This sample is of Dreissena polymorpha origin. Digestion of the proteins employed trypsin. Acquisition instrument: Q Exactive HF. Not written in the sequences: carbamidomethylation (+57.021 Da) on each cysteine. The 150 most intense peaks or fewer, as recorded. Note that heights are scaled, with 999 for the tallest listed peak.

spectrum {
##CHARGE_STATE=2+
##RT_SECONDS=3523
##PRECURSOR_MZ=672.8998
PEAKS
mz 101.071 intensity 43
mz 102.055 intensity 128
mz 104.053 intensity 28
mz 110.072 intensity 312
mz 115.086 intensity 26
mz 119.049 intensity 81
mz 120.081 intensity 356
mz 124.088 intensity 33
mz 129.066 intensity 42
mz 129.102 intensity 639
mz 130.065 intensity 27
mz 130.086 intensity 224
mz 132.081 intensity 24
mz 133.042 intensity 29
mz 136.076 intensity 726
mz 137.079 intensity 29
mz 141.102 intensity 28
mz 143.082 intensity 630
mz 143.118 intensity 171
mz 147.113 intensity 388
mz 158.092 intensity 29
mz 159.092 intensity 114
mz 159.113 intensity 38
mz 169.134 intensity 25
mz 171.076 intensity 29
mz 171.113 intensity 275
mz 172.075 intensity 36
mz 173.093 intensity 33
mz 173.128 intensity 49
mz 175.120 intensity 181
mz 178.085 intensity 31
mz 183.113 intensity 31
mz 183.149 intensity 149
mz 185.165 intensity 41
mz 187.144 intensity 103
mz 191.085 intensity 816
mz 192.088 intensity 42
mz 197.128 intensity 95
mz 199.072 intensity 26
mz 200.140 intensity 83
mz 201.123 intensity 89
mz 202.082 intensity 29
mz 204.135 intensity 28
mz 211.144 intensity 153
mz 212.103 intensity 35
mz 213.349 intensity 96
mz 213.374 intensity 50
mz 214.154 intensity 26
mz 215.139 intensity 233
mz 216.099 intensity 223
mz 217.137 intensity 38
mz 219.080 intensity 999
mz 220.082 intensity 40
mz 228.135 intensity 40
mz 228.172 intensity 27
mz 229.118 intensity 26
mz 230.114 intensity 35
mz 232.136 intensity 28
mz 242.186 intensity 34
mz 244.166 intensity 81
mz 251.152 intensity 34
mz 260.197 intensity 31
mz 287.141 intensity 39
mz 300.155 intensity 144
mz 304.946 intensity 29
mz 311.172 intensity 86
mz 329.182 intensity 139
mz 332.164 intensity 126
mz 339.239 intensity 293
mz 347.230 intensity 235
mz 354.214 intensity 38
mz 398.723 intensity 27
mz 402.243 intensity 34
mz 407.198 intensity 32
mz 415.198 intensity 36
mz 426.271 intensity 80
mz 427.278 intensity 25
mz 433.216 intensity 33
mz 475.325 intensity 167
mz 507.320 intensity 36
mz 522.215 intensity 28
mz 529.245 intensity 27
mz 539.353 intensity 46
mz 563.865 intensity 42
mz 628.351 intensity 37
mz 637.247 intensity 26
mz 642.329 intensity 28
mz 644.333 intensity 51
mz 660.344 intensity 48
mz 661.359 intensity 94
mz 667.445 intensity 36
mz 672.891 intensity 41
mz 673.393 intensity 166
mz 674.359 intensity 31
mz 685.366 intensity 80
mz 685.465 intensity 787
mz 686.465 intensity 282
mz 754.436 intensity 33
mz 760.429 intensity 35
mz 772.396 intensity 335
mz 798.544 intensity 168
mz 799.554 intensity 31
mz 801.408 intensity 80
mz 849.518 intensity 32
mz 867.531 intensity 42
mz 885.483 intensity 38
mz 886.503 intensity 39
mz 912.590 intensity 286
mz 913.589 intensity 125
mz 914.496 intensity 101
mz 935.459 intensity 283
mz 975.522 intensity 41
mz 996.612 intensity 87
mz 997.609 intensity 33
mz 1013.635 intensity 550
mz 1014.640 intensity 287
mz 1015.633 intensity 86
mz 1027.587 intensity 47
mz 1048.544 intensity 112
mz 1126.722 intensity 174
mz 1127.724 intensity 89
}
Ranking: {"SMITNLPLKSLK": "99%"}
Modifications: none
Formula: C60H109N15O17S
Precursor error: +0.3 ppm
Share of listed intensity explained: 50%
Bonds covered: 9 of 11
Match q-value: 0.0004
Protein: Uncharacterized protein (DPMN_026951, A0A9D4LUD5)
Protein positions: 114-125
Organism: Dreissena polymorpha
Neutral mass: 1343.785 Da
Peak annotations: [(219.080, "b2+"), (191.085, "a2+"), (685.465, "y6+"), (129.102, "y1-H2O+"), (1013.635, "y9+"), (147.113, "y1+"), (339.239, "PLK internal"), (1014.640, "y9+ iso1"), (912.590, "y8+"), (686.465, "y6+ iso1"), (347.230, "y3+"), (130.086, "y1-NH3+"), (1126.722, "y10+"), (798.544, "y7+"), (475.325, "y4+"), (329.182, "ITN internal"), (332.164, "b3+"), (913.589, "y8+ iso1"), (1127.724, "y10+ iso1"), (996.612, "y9-NH3+"), (311.172, "ITN-H2O internal"), (426.271, "PLKS internal"), (660.344, "b6+"), (539.353, "PLKSL internal"), (192.088, "a2+ iso1"), (563.865, "y10++"), (220.082, "b2+ iso1"), (667.445, "y6-H2O+"), (507.320, "y9++"), (415.198, "b4-H2O+"), (242.186, "y2-H2O+"), (433.216, "b4+"), (997.609, "y9-NH3+ iso1"), (799.554, "y7+ iso1"), (260.197, "y2+"), (642.329, "b6-H2O+"), (104.053, "imm(M)"), (529.245, "b5-H2O+"), (427.278, "PLKS internal iso1")]